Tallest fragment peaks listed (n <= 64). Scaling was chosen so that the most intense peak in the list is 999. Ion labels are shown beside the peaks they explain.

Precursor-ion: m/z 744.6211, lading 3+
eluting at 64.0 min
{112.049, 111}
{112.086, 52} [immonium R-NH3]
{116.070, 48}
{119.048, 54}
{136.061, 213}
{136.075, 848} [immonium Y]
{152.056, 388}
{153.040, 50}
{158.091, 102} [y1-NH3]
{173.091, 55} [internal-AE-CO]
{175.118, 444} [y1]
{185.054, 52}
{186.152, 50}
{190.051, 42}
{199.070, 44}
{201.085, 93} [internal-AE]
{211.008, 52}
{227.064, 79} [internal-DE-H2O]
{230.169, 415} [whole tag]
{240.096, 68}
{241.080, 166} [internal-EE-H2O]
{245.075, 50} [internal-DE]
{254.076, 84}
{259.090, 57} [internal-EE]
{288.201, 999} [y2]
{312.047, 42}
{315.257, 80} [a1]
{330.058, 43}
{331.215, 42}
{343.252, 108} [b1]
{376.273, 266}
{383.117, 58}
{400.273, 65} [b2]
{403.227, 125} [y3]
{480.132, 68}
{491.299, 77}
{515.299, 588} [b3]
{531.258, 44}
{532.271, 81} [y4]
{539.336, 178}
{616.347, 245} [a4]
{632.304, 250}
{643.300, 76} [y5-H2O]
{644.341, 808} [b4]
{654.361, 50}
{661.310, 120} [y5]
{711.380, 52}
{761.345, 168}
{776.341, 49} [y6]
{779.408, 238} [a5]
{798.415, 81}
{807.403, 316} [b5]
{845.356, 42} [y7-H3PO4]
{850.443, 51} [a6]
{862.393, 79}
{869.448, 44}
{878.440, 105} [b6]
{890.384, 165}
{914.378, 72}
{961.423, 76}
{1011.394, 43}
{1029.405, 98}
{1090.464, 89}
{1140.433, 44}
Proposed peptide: [TMT6plex]-IGDEYAEDS[Phospho]S[Phospho]DEEDIR [0.99]
Precursor mass error: +0.9 ppm; Intensity explained: 66%; Cleavages seen: 12 of 15; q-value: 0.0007; Protein: Ribosome biogenesis protein BOP1 (BOP1, Q14137); Residues: 118-133; Protein's organism: Homo sapiens

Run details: The sample was taken from Homo sapiens. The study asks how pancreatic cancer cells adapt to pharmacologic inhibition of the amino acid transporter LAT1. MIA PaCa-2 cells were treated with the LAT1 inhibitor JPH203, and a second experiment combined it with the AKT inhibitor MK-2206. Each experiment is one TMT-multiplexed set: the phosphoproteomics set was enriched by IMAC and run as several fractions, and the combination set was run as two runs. Digestion: trypsin. The mass spectrometer was Q Exactive.